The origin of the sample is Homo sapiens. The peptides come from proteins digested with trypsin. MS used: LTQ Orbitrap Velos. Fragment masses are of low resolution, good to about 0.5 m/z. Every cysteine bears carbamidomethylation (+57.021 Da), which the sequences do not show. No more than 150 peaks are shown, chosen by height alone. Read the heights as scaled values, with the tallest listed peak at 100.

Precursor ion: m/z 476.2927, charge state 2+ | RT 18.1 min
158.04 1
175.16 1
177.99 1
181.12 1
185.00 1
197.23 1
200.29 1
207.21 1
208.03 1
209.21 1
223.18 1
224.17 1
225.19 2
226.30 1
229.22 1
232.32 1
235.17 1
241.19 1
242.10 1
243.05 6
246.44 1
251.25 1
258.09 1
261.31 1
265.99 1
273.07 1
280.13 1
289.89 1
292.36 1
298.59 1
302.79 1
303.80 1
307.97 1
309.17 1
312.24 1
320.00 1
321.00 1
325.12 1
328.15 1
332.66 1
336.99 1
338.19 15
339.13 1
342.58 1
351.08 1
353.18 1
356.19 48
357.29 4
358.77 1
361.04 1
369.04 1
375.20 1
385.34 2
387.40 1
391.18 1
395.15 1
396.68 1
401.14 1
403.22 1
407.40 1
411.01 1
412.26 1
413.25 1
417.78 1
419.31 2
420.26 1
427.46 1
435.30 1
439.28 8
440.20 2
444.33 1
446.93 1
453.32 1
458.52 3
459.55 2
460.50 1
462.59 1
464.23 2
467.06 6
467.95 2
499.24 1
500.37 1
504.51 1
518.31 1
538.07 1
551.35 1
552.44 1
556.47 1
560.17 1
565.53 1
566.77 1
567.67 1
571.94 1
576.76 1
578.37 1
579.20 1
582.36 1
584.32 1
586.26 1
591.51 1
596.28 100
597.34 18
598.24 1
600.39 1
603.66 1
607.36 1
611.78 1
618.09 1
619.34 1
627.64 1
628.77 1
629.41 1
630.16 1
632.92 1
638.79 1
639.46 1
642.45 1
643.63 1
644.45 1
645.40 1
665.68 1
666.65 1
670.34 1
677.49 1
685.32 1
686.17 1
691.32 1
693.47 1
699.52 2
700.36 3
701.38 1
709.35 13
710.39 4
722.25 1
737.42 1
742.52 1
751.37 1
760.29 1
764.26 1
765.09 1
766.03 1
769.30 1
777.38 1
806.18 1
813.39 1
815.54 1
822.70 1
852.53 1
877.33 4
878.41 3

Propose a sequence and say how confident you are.
1) GGKIPNPIR, 0.99

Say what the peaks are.
596.28	y5
709.35	y6 +I
419.31	y7²⁺ +K
243.05	b3 +GGK
356.19	b4 +I
877.33	y8-NH3
338.19	b4-H2O
357.29	b4 iso1
597.34	y5 iso1
710.39	y6 iso1
878.41	y8-NH3 iso1

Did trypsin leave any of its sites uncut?
Yes, 1; the enzyme did not cut after K3.

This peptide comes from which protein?
Probable ATP-dependent RNA helicase DDX23 (DDX23, Q9BUQ8), residues 383 to 391.

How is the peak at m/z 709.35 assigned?
m/z 709.35 is labelled y6, which refers to the last 6 residues (IPNPIR), charge 1+.